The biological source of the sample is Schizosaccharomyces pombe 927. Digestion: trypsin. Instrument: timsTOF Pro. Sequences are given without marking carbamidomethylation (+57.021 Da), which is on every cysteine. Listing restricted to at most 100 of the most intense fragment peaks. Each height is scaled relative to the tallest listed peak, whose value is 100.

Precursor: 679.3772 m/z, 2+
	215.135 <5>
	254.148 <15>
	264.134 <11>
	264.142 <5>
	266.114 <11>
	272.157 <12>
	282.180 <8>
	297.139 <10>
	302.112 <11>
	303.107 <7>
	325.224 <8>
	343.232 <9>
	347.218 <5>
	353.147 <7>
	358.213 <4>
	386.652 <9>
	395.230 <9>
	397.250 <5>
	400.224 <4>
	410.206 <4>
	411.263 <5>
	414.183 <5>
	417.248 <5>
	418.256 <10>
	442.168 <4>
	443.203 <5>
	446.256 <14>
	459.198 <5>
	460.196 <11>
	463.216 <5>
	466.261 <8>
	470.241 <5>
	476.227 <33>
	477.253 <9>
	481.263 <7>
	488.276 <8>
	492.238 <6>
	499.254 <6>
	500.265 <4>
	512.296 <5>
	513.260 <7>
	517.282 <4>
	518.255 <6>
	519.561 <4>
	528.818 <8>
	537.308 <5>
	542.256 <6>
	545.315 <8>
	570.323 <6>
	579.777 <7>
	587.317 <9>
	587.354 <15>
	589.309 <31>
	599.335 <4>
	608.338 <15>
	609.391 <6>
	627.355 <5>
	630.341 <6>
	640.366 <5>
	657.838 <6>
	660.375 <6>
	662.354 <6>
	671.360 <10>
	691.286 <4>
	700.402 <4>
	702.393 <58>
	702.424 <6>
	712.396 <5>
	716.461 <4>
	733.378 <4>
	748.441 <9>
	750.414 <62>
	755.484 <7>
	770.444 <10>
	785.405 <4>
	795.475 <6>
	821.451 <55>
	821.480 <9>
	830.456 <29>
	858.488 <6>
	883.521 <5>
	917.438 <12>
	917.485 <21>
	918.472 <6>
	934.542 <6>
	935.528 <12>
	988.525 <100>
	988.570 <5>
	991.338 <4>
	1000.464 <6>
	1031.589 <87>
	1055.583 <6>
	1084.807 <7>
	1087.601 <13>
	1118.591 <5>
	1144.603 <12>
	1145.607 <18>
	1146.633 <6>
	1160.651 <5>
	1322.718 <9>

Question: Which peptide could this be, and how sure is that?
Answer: AAPSPIAYVAEIR 0.99

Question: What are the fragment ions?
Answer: 282.180 -> int(PIA) | 395.230 -> int(PSPI) | 400.224 -> y3-17 | 417.248 -> y3 | 463.216 -> int(YVAE) | 488.276 -> y4 | 537.308 -> b6 | 570.323 -> y5-17 | 587.354 -> y5 | 599.335 -> y11-18^2 | 608.338 -> b7 | 733.378 -> y6-17 | 750.414 -> y6 | 821.451 -> y7 | 934.542 -> y8 | 1031.589 -> y9
Probably co-isolated: TLGVASQLIWDR (2+), giving 476.227 -> y3 | 589.309 -> y4 | 702.393 -> y5 | 770.444 -> b8 | 830.456 -> y6 | 883.521 -> b9 | 917.485 -> y7 | 988.525 -> y8